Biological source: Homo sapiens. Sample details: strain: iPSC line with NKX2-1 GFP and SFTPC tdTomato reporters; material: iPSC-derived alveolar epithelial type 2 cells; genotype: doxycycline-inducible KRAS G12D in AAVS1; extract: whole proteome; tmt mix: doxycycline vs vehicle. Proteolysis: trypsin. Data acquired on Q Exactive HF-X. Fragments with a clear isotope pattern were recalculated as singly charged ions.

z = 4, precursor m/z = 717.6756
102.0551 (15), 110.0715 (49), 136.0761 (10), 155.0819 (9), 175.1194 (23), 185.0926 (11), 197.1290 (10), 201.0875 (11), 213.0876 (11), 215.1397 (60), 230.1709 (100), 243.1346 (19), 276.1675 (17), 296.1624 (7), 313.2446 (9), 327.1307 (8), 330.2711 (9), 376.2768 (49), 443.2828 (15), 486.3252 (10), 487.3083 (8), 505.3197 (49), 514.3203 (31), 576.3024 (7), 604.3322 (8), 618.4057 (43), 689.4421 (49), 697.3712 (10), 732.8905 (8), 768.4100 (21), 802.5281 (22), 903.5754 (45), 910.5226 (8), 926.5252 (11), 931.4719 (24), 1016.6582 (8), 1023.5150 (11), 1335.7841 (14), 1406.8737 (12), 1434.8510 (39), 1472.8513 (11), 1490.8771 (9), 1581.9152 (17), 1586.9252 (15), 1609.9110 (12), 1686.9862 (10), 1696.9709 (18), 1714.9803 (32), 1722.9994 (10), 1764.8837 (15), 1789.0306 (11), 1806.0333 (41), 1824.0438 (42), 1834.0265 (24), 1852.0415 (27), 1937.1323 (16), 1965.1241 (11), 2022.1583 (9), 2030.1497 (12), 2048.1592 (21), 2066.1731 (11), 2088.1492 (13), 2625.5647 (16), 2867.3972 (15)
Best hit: ELAEQK(+229.16)ATEK(+229.16)QHITLALEK(+229.16) (confidence 99%)
Monoisotopic mass: 2866.6736 Da; Bond coverage: 10 of 18; Organism: Homo sapiens
Fragment annotation: 230.1709 whole tag, 215.1397 a2, 505.3197 y2, 110.0715 immonium H, 689.4421 y4, 376.2768 y1, 903.5754 y6, 618.4057 y3, 1824.0438 a12, 1714.9803 b11, 1852.0415 b12, 1834.0265 b12-H2O, 802.5281 y5, 2048.1592 b14-H2O, 243.1346 b2, 1696.9709 b11-H2O, 1937.1323 a13, 2625.5647 y17, 443.2828 y6-H2O²⁺, 102.0551 a1, 1586.9252 b10, 1965.1241 b13, 201.0875 internal AE, 926.5252 b12²⁺, 2066.1731 b14, 1686.9862 a11, 486.3252 internal QK(+229.16), 487.3083 y2-H2O, 910.5226 b6-H2O, 1016.6582 y7, 296.1624 b3-H2O